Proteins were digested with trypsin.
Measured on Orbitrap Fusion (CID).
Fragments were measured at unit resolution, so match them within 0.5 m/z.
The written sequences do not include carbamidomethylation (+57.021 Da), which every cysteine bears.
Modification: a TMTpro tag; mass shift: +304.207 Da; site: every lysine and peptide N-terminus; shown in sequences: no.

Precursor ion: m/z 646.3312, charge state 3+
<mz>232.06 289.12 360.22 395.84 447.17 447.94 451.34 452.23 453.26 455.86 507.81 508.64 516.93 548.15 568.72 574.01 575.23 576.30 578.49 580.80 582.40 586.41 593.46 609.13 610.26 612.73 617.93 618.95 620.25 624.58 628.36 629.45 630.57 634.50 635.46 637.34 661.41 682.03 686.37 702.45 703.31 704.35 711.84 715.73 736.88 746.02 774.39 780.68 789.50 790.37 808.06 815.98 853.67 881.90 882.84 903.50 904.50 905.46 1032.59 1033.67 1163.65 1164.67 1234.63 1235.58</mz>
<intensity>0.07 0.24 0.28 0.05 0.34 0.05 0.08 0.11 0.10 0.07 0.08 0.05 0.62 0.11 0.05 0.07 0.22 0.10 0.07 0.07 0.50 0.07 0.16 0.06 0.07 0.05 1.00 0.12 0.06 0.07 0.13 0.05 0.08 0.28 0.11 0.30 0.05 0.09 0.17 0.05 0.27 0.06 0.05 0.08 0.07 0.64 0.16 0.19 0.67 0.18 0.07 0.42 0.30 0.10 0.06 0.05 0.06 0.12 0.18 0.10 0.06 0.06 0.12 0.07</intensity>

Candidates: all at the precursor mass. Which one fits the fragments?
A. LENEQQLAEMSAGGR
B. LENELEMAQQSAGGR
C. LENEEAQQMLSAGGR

B, which is LENELEMAQQSAGGR. How many b and y ions does each candidate match? 8 for A, 16 for B and 7 for C.

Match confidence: 99%
Peak assignments:
y2 232.06
y3 289.12
y4 360.22
y5 447.17
b5++ 452.23
y6 575.23
y6 isotope 576.30
b7++ 582.40
b8++ 617.93
b3 661.41
b9++ 682.03
y7 703.31
y7 isotope 704.35
b10-H2O++ 736.88
b10++ 746.02
y8 774.39
b11++ 789.50
b12-H2O++ 815.98
b13++ 853.67
b14++ 881.90
b5 903.50
y9 905.46
b6 1032.59
b6 isotope 1033.67
b7 1163.65
b8 1234.63
b8 isotope 1235.58